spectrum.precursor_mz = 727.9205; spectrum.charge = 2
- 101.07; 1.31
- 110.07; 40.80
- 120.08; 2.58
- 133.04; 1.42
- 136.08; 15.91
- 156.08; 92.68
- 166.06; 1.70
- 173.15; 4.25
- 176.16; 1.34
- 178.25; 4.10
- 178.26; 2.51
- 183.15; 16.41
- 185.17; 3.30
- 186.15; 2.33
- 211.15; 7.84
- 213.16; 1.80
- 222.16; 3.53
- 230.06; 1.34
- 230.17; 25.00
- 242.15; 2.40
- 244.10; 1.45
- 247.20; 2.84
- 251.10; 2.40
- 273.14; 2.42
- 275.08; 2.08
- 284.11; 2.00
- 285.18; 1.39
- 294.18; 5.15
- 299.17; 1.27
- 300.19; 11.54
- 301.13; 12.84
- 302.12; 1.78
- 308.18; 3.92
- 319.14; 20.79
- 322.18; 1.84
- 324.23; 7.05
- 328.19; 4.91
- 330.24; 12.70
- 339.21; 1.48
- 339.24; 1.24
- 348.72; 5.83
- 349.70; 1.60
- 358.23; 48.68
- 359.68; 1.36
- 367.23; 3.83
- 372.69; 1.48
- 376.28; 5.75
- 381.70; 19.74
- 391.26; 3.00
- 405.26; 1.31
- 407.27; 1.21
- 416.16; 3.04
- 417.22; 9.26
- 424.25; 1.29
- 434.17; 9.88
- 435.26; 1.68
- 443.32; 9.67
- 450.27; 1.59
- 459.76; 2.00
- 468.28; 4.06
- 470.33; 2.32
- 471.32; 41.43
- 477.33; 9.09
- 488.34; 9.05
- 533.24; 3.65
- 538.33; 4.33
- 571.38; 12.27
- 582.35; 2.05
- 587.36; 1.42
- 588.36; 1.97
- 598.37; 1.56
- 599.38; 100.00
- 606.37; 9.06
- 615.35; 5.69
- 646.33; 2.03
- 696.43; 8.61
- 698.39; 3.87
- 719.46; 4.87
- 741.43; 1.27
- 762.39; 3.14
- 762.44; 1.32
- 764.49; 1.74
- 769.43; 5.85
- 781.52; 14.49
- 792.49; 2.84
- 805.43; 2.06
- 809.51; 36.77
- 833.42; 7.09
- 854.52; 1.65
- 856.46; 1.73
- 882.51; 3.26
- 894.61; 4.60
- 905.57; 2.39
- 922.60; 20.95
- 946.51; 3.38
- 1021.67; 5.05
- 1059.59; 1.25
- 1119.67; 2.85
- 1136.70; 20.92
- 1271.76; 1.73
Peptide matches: {"[TMT6plex]-QIQPILVDYH": "high"}
Bond coverage: 9 of 9 | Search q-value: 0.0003 | From protein: Dipicolinic acid synthetase, B subunit (Dhaf_3661, B8FQZ1) | Observed mass: 1453.826 Da | Residues whose order the peaks leave open: none
Matched peaks:
b3	599.38
y1	156.08
b1	358.23
b2	471.32
imm. H	110.07
b5	809.51
intact tag	230.17
b6	922.60
b8	1136.70
y2	319.14
internal-PI-CO	183.15
imm. Y	136.08
a5	781.52
y2-H2O	301.13
a1	330.24
a3	571.38
y3	434.17
a2	443.32
b4	696.43
internal-PI	211.15
internal-PIL	324.23
b7	1021.67
internal-LVD	328.19
a6	894.61
internal-PILVD	538.33
y4	533.24
internal-LV-CO	185.17
y3-H2O	416.16
b8-NH3	1119.67
b5-NH3	792.49
internal-IQ	242.15
b6-NH3	905.57
b3-NH3	582.35
y5	646.33
internal-LV	213.16
y7	856.46
internal-IQP	339.21
imm. Q	101.07

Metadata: The biological material was derived from Desulfitobacterium hafniense DCB-2. Sample conditions: strain: DCB-2; material: cells; extract: OFF-Gel peptide fraction; fraction: 05. Protease used: trypsin. The fragmentation method was HCD, and the measurements were made on Orbitrap Fusion Lumos.